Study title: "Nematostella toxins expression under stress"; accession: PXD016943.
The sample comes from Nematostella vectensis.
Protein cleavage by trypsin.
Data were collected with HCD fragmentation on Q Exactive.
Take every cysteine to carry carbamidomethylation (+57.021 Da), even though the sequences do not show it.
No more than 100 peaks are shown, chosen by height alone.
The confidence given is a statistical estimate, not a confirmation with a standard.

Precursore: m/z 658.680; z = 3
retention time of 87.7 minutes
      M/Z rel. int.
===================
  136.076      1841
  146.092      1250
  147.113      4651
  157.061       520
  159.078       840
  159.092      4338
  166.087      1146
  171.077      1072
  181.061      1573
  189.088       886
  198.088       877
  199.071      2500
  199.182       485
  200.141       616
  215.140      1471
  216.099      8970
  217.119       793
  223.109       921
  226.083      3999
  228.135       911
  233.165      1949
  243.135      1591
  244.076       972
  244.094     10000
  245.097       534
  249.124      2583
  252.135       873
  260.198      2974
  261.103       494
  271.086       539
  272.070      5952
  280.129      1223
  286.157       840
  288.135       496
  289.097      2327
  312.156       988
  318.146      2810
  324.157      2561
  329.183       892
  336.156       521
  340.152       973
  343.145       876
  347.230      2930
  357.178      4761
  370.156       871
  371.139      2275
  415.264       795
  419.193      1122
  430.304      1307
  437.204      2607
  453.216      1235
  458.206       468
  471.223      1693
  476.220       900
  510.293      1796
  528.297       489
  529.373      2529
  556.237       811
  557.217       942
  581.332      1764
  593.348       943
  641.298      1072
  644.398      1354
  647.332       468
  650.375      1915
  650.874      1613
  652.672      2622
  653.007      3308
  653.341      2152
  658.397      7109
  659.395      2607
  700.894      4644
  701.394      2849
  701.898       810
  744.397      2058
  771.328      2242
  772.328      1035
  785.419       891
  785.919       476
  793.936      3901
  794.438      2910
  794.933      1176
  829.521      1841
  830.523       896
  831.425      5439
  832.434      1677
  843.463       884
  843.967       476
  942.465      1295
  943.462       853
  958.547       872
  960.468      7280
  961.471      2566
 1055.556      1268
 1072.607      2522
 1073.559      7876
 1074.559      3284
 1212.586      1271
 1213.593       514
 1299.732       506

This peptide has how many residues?
Residue count: 17.

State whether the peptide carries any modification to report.
No reportable modification.

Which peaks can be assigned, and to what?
[(147.113, "y1 +K"), (260.198, "y2 +I"), (430.304, "y4 +GL"), (529.373, "y5 +V"), (644.398, "y6 +D"), (829.521, "y8 +GK"), (415.264, "y8++"), (958.547, "y9 +E"), (1072.607, "y10 +N"), (593.348, "y11++ +I"), (1299.732, "y12 +N"), (650.375, "y12++"), (700.894, "y13++ +T"), (793.936, "y14++ +W"), (843.463, "y15++ +V"), (289.097, "b2 +QC"), (528.297, "y10-NH3++"), (785.419, "y14-NH3++"), (271.086, "b2-H2O"), (272.070, "b2-NH3"), (370.156, "b3-H2O"), (371.139, "b3-NH3"), (556.237, "b4-H2O"), (557.217, "b4-NH3"), (771.328, "b6-H2O"), (261.103, "a2"), (652.672, "parent-H2O+++"), (329.183, "internal-TNI"), (357.178, "internal-INE"), (471.223, "internal-NINE"), (159.092, "imm W"), (650.874, "y12++ isotope"), (653.007, "parent-H2O+++ isotope"), (653.341, "parent-H2O+++ 2nd isotope"), (701.394, "y13++ isotope"), (701.898, "y13++ 2nd isotope"), (772.328, "b6-H2O isotope"), (785.919, "y14-NH3++ isotope"), (794.438, "y14++ isotope"), (794.933, "y14++ 2nd isotope"), (830.523, "y8 isotope"), (843.967, "y15++ isotope")]

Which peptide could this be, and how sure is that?
QCVWTNINEGKDVGLIK
Confidence in the match: 0.99

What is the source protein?
CTHRC1 C-terminal domain-containing protein (NEMVEDRAFT_v1g197953, A7RJB4), residues 76 to 92.

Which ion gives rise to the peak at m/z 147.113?
m/z 147.113 corresponds to y1, i.e. the last residue (K), charge 1+.

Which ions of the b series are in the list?
b2.